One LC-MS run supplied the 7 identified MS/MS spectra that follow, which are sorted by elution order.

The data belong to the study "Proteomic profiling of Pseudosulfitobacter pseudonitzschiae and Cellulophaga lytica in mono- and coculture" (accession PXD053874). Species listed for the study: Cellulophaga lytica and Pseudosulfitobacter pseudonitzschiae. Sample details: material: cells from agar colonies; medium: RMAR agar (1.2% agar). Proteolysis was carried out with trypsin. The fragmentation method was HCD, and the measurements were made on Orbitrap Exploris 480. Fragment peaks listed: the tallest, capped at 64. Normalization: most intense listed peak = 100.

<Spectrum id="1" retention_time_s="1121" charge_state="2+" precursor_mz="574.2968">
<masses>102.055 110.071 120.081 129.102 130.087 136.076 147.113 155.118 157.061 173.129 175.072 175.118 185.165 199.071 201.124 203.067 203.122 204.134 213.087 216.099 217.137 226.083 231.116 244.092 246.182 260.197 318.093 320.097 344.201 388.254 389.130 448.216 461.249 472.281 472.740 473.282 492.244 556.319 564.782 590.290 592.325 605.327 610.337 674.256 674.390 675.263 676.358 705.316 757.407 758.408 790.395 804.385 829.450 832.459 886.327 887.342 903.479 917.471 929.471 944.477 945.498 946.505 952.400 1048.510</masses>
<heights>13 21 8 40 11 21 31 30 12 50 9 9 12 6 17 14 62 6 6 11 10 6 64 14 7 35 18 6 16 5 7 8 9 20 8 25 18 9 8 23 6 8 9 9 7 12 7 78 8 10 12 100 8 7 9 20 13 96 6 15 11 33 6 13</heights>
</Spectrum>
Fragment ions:
m/z 102.06: imm E
m/z 175.12: y1
m/z 203.12: a2
m/z 231.12: b2
m/z 344.20: b3
m/z 461.25: y4
m/z 590.29: y5
m/z 705.32: y6
m/z 804.39: y7
m/z 917.47: y8
m/z 1048.51: y9
Likeliest peptide: VMIVDEQTGR
How sure: almost certain
Molecular formula: C47H82N14O17S
Theoretical neutral mass: 1146.5703 Da
Neutral mass: 1146.579 Da

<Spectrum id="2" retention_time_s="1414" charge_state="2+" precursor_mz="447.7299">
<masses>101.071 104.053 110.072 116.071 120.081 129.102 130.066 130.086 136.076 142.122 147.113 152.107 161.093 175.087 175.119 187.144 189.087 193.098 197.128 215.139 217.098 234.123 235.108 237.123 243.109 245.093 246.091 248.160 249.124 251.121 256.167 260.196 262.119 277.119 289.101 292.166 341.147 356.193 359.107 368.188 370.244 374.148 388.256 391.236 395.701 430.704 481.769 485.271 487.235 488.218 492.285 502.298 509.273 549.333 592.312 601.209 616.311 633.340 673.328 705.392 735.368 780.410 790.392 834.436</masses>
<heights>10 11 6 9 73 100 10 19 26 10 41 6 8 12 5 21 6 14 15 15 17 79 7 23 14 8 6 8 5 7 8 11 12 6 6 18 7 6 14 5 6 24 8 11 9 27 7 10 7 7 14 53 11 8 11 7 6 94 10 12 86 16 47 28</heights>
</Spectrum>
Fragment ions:
m/z 101.07: imm Q
m/z 104.05: imm M
m/z 120.08: imm F
m/z 129.10: y1-18
m/z 130.09: y1-17
m/z 147.11: y1
m/z 234.12: a2
m/z 245.09: b2-17
m/z 260.20: y2
m/z 262.12: b2
m/z 356.19: internal-NQI
m/z 370.24: y3-18
m/z 374.15: internal-MNQ
m/z 388.26: y3
m/z 485.27: y4-17
m/z 487.24: internal-MNQI
m/z 502.30: y4
m/z 616.31: y5-17
m/z 633.34: y5
m/z 780.41: y6
Likeliest peptide: NFMNQIK
How sure: almost certain
Molecular formula: C39H63N11O11S
Theoretical neutral mass: 893.4429 Da
Neutral mass: 893.445 Da

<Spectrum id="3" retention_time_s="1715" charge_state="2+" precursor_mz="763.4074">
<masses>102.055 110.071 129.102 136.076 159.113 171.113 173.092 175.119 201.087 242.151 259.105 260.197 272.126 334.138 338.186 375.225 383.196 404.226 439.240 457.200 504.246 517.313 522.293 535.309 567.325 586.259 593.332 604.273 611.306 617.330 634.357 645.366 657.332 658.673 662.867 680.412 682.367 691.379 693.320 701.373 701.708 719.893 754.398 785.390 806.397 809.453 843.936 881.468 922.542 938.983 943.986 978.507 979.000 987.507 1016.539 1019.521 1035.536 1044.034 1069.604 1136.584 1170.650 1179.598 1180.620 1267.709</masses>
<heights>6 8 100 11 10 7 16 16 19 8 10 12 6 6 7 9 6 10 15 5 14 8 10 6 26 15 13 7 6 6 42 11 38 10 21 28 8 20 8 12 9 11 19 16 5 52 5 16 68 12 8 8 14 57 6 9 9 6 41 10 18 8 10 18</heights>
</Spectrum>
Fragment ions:
m/z 102.06: imm E
m/z 136.08: imm Y
m/z 175.12: y1
m/z 259.11: b4
m/z 338.19: y2
m/z 457.20: b6
m/z 535.31: y8^2
m/z 567.33: y4
m/z 586.26: b7-18
m/z 604.27: b7
m/z 634.36: y10^2
m/z 662.87: y11^2
m/z 680.41: y5
m/z 682.37: y12-18^2
m/z 691.38: y12^2
m/z 719.89: y13^2
m/z 754.40: p-18^2
m/z 809.45: y6
m/z 922.54: y7
m/z 1069.60: y8
m/z 1170.65: y9
m/z 1267.71: y10
Likeliest peptide: SGGGPTFLEIKTYR
How sure: almost certain
Molecular formula: C69H108N18O21
Theoretical neutral mass: 1524.7936 Da
Neutral mass: 1524.800 Da

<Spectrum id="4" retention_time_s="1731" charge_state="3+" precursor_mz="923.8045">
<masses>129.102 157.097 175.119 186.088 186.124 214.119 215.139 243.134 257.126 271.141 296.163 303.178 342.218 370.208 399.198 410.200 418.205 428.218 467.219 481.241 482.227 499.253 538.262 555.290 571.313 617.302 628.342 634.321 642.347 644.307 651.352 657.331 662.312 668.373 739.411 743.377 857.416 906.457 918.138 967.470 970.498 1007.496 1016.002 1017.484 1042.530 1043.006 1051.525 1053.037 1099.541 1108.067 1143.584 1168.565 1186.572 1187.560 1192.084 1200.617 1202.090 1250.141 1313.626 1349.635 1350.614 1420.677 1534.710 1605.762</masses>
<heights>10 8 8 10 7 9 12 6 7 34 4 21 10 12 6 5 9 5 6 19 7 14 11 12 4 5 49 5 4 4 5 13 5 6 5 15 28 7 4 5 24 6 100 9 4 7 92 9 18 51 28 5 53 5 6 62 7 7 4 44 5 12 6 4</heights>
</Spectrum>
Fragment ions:
m/z 129.10: a2
m/z 157.10: b2
m/z 175.12: y1
m/z 186.09: internal-NA
m/z 186.12: internal-VN-28
m/z 214.12: internal-VN
m/z 271.14: b3
m/z 370.21: b4
m/z 399.20: internal-NVNA
m/z 467.22: b5-17
m/z 538.26: b6-17
m/z 555.29: b6
m/z 651.35: b7-17
m/z 657.33: y11^2
m/z 668.37: b7
m/z 739.41: b8
m/z 857.42: y15^2
m/z 918.14: p-17^3
m/z 967.47: y17^2
m/z 1007.50: y18-17^2
m/z 1016.00: y18^2
m/z 1042.53: y19-18^2
m/z 1043.01: y19-17^2
m/z 1051.53: y19^2
m/z 1099.54: y20-17^2
m/z 1108.07: y20^2
m/z 1143.58: y21^2
m/z 1192.08: y22-17^2
m/z 1200.62: y22^2
m/z 1250.14: y23^2
Likeliest peptide: GVNVNAIAPGYIATDNTEALRNNPER
How sure: highly likely
Molecular formula: C117H189N37O41
Theoretical neutral mass: 2768.3842 Da
Neutral mass: 2768.392 Da
Looks chimeric with: EIANAYSELNDPIDQR, 2+, precursor 924.45. Ions: b2 243.13, y2 303.18, y3 418.21, b4 428.22, b5 499.25, y5 628.34, b6 662.31, y8 970.50, y10 1186.57, y11 1349.64, y12 1420.68, y13 1534.71, y14 1605.76

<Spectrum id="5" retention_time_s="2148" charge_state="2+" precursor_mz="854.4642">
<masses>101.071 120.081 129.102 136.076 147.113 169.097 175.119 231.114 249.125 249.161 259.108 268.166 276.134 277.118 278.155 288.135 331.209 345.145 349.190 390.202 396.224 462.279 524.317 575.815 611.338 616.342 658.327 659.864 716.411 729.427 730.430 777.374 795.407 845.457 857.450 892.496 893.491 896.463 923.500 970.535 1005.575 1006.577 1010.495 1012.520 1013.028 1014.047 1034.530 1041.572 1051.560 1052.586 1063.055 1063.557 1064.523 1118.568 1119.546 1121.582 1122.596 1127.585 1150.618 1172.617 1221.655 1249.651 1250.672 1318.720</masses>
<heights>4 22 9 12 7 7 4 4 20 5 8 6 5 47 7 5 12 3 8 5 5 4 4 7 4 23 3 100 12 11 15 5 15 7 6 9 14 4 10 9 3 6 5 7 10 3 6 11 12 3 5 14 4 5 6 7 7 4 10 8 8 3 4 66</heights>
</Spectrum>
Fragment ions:
m/z 101.07: imm Q
m/z 120.08: imm F
m/z 129.10: y1-18
m/z 147.11: y1
m/z 169.10: internal-PA
m/z 249.13: a2
m/z 259.11: b2-18
m/z 268.17: internal-PAV
m/z 277.12: b2
m/z 278.16: y2
m/z 349.19: y3
m/z 390.20: b3
m/z 396.22: internal-PAVQ
m/z 462.28: y4
m/z 524.32: internal-PAVQK
m/z 575.82: y10^2
m/z 611.34: y11^2
m/z 659.86: y12^2
m/z 716.41: y13^2
m/z 795.41: y7
m/z 845.46: p-18^2
m/z 923.50: y8
m/z 970.54: b9
m/z 1034.53: y9-17
m/z 1051.56: y9
m/z 1221.66: y11
m/z 1318.72: y12
Likeliest peptide: EFIPAVQKGFEIAMK
How sure: almost certain
Molecular formula: C80H126N18O21S
Theoretical neutral mass: 1706.9066 Da
Neutral mass: 1706.914 Da

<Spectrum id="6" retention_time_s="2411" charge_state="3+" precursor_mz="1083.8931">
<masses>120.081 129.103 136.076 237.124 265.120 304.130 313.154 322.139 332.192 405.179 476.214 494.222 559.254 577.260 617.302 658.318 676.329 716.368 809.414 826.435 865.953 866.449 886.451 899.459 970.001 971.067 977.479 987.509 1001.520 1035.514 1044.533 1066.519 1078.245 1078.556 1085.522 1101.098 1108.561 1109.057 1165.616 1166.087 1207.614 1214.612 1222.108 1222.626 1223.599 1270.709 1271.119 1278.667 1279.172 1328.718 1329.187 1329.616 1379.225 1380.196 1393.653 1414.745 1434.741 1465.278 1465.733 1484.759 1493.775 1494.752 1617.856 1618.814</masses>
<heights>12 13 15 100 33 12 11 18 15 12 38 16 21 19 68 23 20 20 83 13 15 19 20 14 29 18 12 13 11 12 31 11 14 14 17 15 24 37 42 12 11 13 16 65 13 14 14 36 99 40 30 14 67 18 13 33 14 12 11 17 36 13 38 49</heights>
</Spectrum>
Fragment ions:
m/z 120.08: imm F
m/z 129.10: y1-18
m/z 136.08: imm Y
m/z 237.12: a2
m/z 265.12: b2
m/z 304.13: b3-18
m/z 322.14: b3
m/z 332.19: y4
m/z 405.18: b4-18
m/z 476.21: b5-18
m/z 494.22: b5
m/z 577.26: b6-18
m/z 617.30: y7
m/z 676.33: b7-18
m/z 716.37: y8
m/z 809.41: y16^2
m/z 865.95: y17^2
m/z 866.45: y17^2 M+1
m/z 1035.51: y20-17^2
m/z 1108.56: y21^2
m/z 1109.06: b20^2
m/z 1222.11: y23^2
m/z 1278.67: y24^2
m/z 1279.17: y24^2 M+1
m/z 1484.76: y29-17^2
Likeliest peptide: TYGTATVLNIENLEIPKGQC[+71.0371]FGLVGNNGAGK
How sure: highly likely
Neutral mass: 3248.657 Da

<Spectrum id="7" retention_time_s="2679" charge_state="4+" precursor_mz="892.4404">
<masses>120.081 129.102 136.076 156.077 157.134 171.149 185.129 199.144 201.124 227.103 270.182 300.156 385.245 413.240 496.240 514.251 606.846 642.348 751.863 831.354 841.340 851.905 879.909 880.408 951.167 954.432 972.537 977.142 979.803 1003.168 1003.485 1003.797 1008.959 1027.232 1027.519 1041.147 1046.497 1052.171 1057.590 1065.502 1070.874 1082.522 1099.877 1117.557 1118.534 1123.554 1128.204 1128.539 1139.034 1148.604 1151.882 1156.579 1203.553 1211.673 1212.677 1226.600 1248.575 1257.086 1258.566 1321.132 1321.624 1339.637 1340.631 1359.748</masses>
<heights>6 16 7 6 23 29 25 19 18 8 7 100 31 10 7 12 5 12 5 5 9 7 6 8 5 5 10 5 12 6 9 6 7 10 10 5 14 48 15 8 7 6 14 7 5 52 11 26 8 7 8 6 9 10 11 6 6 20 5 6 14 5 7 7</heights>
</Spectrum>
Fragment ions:
m/z 120.08: imm F
m/z 157.13: a2
m/z 185.13: b2
m/z 300.16: b3
m/z 385.25: a4
m/z 413.24: b4
m/z 514.25: internal-PESTV
m/z 642.35: internal-PESTVK
m/z 841.34: y7
m/z 954.43: y8
m/z 1052.17: y27^3
m/z 1065.50: y9-17
m/z 1082.52: y9
m/z 1128.20: y29^3
m/z 1128.54: y29^3 M+1
m/z 1151.88: y30^3
m/z 1248.58: y21-17^2
m/z 1257.09: y21^2
m/z 1321.13: y22^2
m/z 1321.62: y11-18
Likeliest peptide: IADIPESTVKPVMEEFQAELEQKLHNNEQAE
How sure: highly likely
Molecular formula: C154H244N40O55S
Theoretical neutral mass: 3565.7246 Da
Neutral mass: 3565.732 Da